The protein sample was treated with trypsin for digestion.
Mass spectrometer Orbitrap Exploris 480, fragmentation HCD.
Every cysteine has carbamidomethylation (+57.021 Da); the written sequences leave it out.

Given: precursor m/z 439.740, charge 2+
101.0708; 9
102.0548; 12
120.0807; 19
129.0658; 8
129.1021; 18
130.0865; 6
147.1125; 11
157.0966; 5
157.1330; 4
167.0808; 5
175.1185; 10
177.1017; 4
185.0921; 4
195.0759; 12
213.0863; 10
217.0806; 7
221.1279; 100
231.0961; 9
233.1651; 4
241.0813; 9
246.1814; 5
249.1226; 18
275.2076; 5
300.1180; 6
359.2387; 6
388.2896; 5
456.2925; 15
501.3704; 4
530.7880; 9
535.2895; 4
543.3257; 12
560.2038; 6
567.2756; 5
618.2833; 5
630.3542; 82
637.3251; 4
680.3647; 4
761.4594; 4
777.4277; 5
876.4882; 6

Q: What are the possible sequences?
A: {"TFSSPLAR": 0.99}

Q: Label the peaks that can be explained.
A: 120.0807 -> imm(F) | 157.0966 -> internal SP-CO | 167.0808 -> internal SP-H2O | 175.1185 -> y1 | 185.0921 -> internal SP | 221.1279 -> a2 | 249.1226 -> b2 | 359.2387 -> y3 | 456.2925 -> y4 | 543.3257 -> y5 | 630.3542 -> y6 | 777.4277 -> y7

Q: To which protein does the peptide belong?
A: Acetyltransferase component of pyruvate dehydrogenase complex (pdhC, Q1MH32, Rhizobium johnstonii), residues 139 to 146; it is shared, with other genes numbering 13.

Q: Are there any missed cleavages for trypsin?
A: No missed cleavages.